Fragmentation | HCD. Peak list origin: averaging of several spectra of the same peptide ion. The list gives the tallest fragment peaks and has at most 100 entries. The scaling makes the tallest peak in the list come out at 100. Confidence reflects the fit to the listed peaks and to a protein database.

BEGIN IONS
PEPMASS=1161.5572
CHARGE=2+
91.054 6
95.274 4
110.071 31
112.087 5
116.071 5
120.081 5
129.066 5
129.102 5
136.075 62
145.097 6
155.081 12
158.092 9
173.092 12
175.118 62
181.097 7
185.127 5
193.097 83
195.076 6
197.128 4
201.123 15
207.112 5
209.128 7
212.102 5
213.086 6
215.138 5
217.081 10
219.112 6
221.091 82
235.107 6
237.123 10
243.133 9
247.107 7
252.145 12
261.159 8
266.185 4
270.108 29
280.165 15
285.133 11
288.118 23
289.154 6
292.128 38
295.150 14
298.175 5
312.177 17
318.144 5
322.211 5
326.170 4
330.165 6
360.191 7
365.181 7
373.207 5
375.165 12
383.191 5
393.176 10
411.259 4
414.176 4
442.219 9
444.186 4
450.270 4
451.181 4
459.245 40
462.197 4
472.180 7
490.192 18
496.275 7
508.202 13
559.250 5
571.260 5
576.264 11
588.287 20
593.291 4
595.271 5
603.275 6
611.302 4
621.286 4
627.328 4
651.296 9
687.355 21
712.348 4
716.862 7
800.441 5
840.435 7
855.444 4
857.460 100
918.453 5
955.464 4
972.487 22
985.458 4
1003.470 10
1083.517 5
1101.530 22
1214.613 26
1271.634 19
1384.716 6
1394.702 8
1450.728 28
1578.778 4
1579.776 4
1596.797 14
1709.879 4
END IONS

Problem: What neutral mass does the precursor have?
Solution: A neutral mass of 2321.100 Da follows from (m/z − 1.00728) × 2.

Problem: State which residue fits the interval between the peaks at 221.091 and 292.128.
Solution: For a gap of 71.037, the match is alanine (A), with residue mass 71.037.

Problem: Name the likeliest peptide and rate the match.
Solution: GYATDIEM(cam)IGIEDGIVEFHR, 0.98

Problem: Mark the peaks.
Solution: Imm-H at 110.07, Imm-R-NH3 at 112.09, Imm-F at 120.08, Imm-Y at 136.08, int AT-CO at 145.10, int AT-H2O at 155.08, y(1)-NH3 at 158.09, int AT at 173.09, y(1) at 175.12, a(2) at 193.10, int YA-CO at 207.11, int IE-CO at 215.14, int TD at 217.08, b(2) at 221.09, int YA at 235.11, int IE at 243.13, int ATD-H2O at 270.11, int FH at 285.13, int ATD at 288.12, b(3) at 292.13, y(2)-NH3 at 295.15, y(2) at 312.18, int TDI at 330.17, a(4) at 365.18, b(4)-H2O at 375.17, b(4) at 393.18, int EFH at 414.18, y(3)-NH3 at 442.22, int YATD at 451.18, y(3) at 459.25, b(5)-H2O at 490.19, b(5) at 508.20, y(4)-NH3 at 571.26, y(4) at 588.29, a(6) at 593.29, b(6)-H2O at 603.28, b(6) at 621.29, y(5) at 687.36, y(6) at 800.44, y(7)-NH3 at 840.44, y(7) at 857.46, y(8)-NH3 at 955.46, y(8) at 972.49, y(9)-H2O at 1083.52, y(9) at 1101.53, y(10) at 1214.61, y(11) at 1271.63, y(12) at 1384.72

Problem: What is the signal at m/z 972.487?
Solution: The ion y(8) accounts for m/z 972.487: the last 8 residues (DGIVEFHR), charge 1+.

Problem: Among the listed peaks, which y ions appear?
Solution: y1, y2, y3, y4, y5, y6, y7, y8, y9, y10, y11 and y12.

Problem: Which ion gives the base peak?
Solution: Assignment for m/z 857.460: y(7), i.e. the last 7 residues (GIVEFHR), charge 1+.